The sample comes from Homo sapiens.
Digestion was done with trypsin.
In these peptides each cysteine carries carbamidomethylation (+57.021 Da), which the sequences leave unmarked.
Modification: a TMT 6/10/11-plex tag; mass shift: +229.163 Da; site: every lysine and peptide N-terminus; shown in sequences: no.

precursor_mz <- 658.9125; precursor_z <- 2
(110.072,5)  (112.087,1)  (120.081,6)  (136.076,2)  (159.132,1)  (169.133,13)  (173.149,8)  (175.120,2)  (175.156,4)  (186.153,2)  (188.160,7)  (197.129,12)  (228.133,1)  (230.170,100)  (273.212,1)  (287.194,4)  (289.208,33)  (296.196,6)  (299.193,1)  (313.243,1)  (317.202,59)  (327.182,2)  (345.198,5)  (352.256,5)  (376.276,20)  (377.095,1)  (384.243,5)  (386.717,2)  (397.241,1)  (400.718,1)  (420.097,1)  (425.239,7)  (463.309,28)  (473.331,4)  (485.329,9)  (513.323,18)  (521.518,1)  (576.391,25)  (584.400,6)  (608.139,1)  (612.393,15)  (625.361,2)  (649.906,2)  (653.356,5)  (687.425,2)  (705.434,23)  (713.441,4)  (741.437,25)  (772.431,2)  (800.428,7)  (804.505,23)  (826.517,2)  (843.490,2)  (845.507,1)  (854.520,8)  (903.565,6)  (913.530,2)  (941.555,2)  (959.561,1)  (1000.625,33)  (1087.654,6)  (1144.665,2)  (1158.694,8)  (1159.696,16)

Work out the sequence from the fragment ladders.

The precursor's neutral mass is 1315.810 Da, given m/z 658.9125 and charge 2+.

y ions read from the C-terminal end; the starting point is water plus a proton (19.018):
y1 376.276: +357.258 = K(+229.16)
y2 463.309: +87.033 = S
y3 576.391: +113.082 = L/I
y4 705.434: +129.043 = E
y5 804.505: +99.071 = V
y6 903.565: +99.060 = V
y7 1000.625: +97.060 = P
Step from the last y ion to MH+: 316.19 = S with the terminal +229.16

Stepping through the b ions from the N-terminus, beginning from a proton (1.007):
b1 317.202: +316.195 = S with the terminal +229.16
b3 513.323: +196.121 = a gap that may be P + V (this step gives no order)
b4 612.393: +99.070 = V
b5 741.437: +129.044 = E
b6 854.520: +113.083 = L/I
b7 941.555: +87.035 = S
Remaining mass between the last b ion and MH+ - H2O: 357.25 = K(+229.16)

It matches SPVVELSK, which is 1315.812 Da by calculation. The masses do not tell L from I, so that choice is not read from the ladders.

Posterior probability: 99%
Fragment matches:
* 230.170 = cleaved tag
* 317.202 = b1
* 1000.625 = y7
* 289.208 = a1
* 463.309 = y2
* 576.391 = y3
* 741.437 = b5
* 705.434 = y4
* 804.505 = y5
* 376.276 = y1
* 513.323 = b3
* 612.393 = b4
* 169.133 = PV-CO internal
* 197.129 = PV internal
* 485.329 = a3
* 854.520 = b6
* 425.239 = PVVE internal
* 584.400 = a4
* 296.196 = PVV internal
* 903.565 = y6
* 713.441 = a5
* 687.425 = y4-H2O
* 941.555 = b7
* 649.906 = precursor-H2O++